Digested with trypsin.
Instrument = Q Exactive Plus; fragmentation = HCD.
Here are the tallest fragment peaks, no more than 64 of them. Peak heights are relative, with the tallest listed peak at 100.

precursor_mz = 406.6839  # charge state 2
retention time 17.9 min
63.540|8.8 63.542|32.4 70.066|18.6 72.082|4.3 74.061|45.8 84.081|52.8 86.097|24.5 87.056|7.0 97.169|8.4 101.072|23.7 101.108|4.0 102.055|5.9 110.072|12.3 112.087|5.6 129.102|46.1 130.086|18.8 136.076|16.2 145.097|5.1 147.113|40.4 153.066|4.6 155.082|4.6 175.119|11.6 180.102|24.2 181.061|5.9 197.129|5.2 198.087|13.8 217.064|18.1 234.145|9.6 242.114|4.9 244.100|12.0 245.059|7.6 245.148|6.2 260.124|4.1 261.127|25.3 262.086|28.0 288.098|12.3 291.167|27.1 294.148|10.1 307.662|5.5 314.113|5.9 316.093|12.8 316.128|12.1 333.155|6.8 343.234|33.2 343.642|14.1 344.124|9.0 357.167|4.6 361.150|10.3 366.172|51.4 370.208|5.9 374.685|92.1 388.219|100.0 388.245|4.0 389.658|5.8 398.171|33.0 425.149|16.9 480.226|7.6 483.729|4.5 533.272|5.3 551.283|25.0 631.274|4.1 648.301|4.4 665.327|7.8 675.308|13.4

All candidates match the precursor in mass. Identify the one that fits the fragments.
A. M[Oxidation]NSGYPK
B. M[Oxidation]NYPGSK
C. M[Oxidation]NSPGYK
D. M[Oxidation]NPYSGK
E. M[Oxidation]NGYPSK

B, i.e. M[Oxidation]NYPGSK.

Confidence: 99%
Marked peaks: Imm-P (70.07); Imm-K-NH3 (84.08); Imm-N (87.06); Imm-K (101.11); y1-H2O (129.10); y1-NH3 (130.09); Imm-Y (136.08); y1 (147.11); b2-CH4SO (198.09); y2 (234.15); int PGS (242.11); b2-NH3 (245.06); b2 (262.09); y3 (291.17); b3-CH4SO (361.15); y4-H2O (370.21); parent-CH4SO++ (374.69); y4 (388.22); parent-NH3++ (398.17); b3 (425.15); y5-H2O (533.27); y5 (551.28); y6-NH3 (648.30); y6 (665.33)